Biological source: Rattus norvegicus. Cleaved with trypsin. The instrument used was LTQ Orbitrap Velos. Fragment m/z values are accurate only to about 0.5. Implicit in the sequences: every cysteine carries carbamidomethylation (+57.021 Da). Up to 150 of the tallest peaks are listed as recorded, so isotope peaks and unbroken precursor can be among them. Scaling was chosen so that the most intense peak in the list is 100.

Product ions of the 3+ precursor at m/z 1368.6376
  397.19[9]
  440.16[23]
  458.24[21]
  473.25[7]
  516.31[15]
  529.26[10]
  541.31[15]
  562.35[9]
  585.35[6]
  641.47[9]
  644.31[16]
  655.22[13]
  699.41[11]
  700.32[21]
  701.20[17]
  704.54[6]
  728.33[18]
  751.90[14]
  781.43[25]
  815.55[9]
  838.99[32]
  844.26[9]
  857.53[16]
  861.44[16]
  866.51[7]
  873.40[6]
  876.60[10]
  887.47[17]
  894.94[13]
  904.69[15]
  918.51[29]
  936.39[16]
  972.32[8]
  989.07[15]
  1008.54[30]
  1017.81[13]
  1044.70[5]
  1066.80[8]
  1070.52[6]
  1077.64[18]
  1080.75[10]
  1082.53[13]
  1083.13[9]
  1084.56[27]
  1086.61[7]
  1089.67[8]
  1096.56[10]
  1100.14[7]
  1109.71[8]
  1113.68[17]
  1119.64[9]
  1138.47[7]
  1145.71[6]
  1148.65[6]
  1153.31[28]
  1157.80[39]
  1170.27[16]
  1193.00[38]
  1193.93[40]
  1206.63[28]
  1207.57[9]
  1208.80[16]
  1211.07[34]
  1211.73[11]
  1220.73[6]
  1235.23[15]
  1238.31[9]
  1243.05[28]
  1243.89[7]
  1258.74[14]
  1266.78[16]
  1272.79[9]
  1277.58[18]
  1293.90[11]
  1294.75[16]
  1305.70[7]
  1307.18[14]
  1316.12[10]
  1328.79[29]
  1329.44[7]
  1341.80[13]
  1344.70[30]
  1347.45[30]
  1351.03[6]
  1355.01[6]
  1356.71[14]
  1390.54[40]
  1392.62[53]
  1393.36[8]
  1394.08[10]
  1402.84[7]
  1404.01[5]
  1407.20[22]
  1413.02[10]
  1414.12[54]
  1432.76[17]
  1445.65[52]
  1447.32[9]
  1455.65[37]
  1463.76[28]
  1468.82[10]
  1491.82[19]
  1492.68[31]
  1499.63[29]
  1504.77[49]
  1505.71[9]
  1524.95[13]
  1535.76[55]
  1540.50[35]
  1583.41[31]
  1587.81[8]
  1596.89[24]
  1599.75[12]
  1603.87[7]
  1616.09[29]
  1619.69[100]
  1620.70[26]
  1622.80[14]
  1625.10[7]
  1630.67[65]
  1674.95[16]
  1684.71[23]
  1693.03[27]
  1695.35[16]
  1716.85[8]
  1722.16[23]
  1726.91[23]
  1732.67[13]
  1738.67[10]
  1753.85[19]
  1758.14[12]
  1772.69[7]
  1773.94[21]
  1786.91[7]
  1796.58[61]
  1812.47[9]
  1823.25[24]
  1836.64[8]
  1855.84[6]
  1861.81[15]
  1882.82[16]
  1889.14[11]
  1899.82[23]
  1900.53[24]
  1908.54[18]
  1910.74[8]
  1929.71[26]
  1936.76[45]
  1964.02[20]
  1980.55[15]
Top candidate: AAFSCDKVDIVAINDPFIDLNYMVYM(+15.99)FQYDSTHGK (very strong, 98%)
Mods: oxidation on M26; Calculated monoisotopic mass: 4102.8791 Da; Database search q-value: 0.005; Measured neutral mass: 4102.891 Da; Order not shown by the fragments: A1-D6, K7-V8, D9-I10, F17-I18, D19-L20, N21-Y22, Y25-M26, F27-Y29, S31-K35
Peak annotations:
1619.69  b15
1414.12  y23++
1392.62  y11
1504.77  b14
1390.54  b13
1499.63  y25++
1206.63  b11
1243.05  y20++
1620.70  b15 iso1
1899.82  y15
1726.91  y29++
440.16  b8++
1491.82  y12
1277.58  b12
644.31  y6
1882.82  b32++ or y15-NH3
989.07  b18++
1622.80  y13
1356.71  b24++
1307.18  b23++
1082.53  y9
529.26  y5
1505.71  b14 iso1
1207.57  b11 iso1
1716.85  b16